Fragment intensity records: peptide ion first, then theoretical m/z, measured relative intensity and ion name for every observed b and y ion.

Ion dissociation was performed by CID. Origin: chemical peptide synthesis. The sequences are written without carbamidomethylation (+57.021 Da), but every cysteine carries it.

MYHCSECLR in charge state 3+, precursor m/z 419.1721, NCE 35
562.734:100 y8²⁺
448.234:40 y3
404.641:25 b6²⁺
481.203:22 y7²⁺
412.673:16 y6²⁺
577.276:11 y4
288.203:10 y2
340.120:5 b5²⁺
432.170:5 b3
484.657:5 b7²⁺
824.339:5 y6
175.119:4 y1
224.620:4 y3²⁺
592.201:3 b4
808.275:3 b6
295.111:2 b2
296.604:2 b4²⁺
332.658:2 y5²⁺
541.199:2 b8²⁺
664.308:2 y5
679.233:2 b5
216.589:1 b3²⁺
289.142:1 y4²⁺

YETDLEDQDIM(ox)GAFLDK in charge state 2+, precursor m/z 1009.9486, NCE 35
1268.583:100 y11
1397.625:74 y12
650.351:61 y6
797.386:59 y7
522.292:55 y4
1025.497:43 y9
1153.556:32 y10
910.470:31 y8
863.896:30 y15²⁺
1497.605:28 b13
751.314:22 b6
866.341:22 b7
1222.511:21 b10
375.224:20 y3
1644.673:20 b14
1510.709:19 y13
1109.427:18 b9
1369.546:17 b11
994.400:15 b8
622.272:14 b5
1757.757:11 b15
509.188:10 b4
1625.736:10 y14
1872.784:8 b16
593.329:7 y5
394.161:5 b3
755.858:5 y13²⁺
1726.784:5 y15
813.372:4 y14²⁺
293.113:3 b2
577.282:3 y10²⁺
1426.568:3 b12
699.316:2 y12²⁺
928.417:2 y16²⁺

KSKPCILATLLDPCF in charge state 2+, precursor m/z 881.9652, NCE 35
1340.761:100 b12
423.170:54 y3
1225.734:19 b11
799.426:11 b14²⁺
538.197:9 y4
827.481:9 b7
1112.650:8 b10
326.117:7 y2
999.566:7 b9
714.397:6 b6
865.412:6 y7
898.518:6 b8
1322.648:5 y11
670.884:4 b12²⁺
764.365:3 y6
1419.701:3 y12
651.281:2 y5
817.918:2 y14²⁺
936.450:2 y8
1049.534:2 y9

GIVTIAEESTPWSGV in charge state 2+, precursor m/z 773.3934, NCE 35
862.394:100 y8
545.272:90 y5
1062.474:62 y10
684.393:56 b7
991.437:38 y9
733.352:35 y7
1001.515:34 b10
646.320:26 y6
900.467:23 b9
813.435:20 b8
1276.606:19 y12
484.313:17 b5
555.350:17 b6
1175.558:16 y11
1284.647:9 b12
270.181:6 b3
371.229:6 b4
1371.679:5 b13
262.140:2 y3
448.219:2 y4

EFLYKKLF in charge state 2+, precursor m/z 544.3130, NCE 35
535.360:100 y4
461.773:7 b7²⁺
479.792:7 y7²⁺
698.424:6 y5
811.508:5 y6
406.257:4 y6²⁺
277.118:3 b2
922.540:3 b7
166.086:2 y1
279.170:2 y2
407.265:2 y3
809.456:2 b6

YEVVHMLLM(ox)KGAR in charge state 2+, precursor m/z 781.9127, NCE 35
759.349:100 b6
1072.575:63 y9
635.860:61 y11²⁺
935.516:61 y8
1388.707:58 b12
804.476:39 y7
1260.648:34 b10
628.309:32 b5
691.392:31 y6
392.182:27 b3
872.433:27 b7
536.791:25 y9²⁺
586.326:25 y10²⁺
293.113:24 b2
700.381:20 y12²⁺
985.518:20 b8
578.308:19 y5
431.272:12 y4
303.178:10 y3
659.338:10 b11²⁺
1132.553:10 b9
491.250:8 b4
630.828:8 b10²⁺
1171.644:8 y10
380.178:7 b6²⁺
694.857:7 b12²⁺
468.262:5 y8²⁺
1270.712:5 y11
246.156:3 y2
346.200:3 y6²⁺
493.262:3 b8²⁺
566.780:3 b9²⁺
402.742:2 y7²⁺
436.720:2 b7²⁺
1317.669:2 b11

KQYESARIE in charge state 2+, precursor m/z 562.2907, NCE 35
867.421:100 y7
995.479:72 y8
575.315:31 y5
704.357:26 y6
488.283:22 y4
432.222:12 b7²⁺
498.243:10 y8²⁺
257.161:6 b2
417.246:6 y3
549.267:6 b4
420.224:4 b3
261.145:3 y2
275.137:3 b4²⁺
863.437:2 b7
636.299:1 b5
707.336:1 b6

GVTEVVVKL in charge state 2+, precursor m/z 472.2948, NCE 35
406.747:100 b8²⁺
812.488:40 b8
684.393:28 b7
260.197:8 y2
585.324:8 b6
387.187:7 b4
486.256:6 b5
394.250:4 y7²⁺
787.492:4 y7
359.265:3 y3
458.334:3 y4
157.097:2 b2
557.402:2 y5
686.445:2 y6
258.145:1 b3
443.784:1 y8²⁺

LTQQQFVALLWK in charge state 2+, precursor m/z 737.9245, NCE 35
729.466:100 y6
630.397:84 y5
876.534:44 y7
446.276:37 y3
1132.651:35 y9
1004.593:32 y8
559.360:29 y4
1029.573:27 b9
333.192:24 y2
1142.657:22 b10
681.382:20 y11²⁺
599.315:13 b5
845.452:13 b7
916.489:13 b8
1328.736:12 b11
1260.710:8 y10
471.256:7 b4
343.198:2 b3
746.383:2 b6
566.829:1 y9²⁺

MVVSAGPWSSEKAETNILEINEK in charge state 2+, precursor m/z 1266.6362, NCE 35
1102.047:100 y20²⁺
1151.582:77 y21²⁺
1023.013:75 y18²⁺
1202.626:64 y10
994.502:61 y17²⁺
1073.584:60 y9
745.409:51 y6
1058.531:49 y19²⁺
1459.689:47 b14
1401.758:45 y12
632.325:39 y5
503.282:34 y4
1193.583:34 b22²⁺
1617.833:30 y14
972.536:28 y8
1330.646:27 b13
1704.865:25 y15
1787.863:25 b17
1900.947:23 b18
858.493:22 y7
1674.779:22 b16
1273.663:21 y11
390.198:19 y3
1530.801:19 y13
1131.514:17 b11
1015.499:16 b19²⁺
1987.997:16 y17
945.976:14 y16²⁺
828.407:13 b8
1129.062:13 b21²⁺
894.435:11 b17²⁺
915.439:11 b9
1002.471:11 b10
1560.736:11 b15
701.383:7 y12²⁺
852.936:7 y15²⁺
642.328:6 b7
809.420:6 y14²⁺
1072.041:6 b20²⁺
665.827:5 b13²⁺
730.348:5 b14²⁺
545.275:4 b6
637.335:4 y11²⁺
765.904:4 y13²⁺
950.977:4 b18²⁺
630.308:3 b12²⁺
780.872:3 b15²⁺
1201.116:3 y22²⁺
1890.944:3 y16
488.254:2 b5
1259.609:2 b12

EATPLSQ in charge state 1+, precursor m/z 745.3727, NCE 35
444.245:100 y4
599.304:17 b6
545.293:13 y5
512.271:8 b5
234.108:5 y2
616.330:2 y6
399.187:1 b4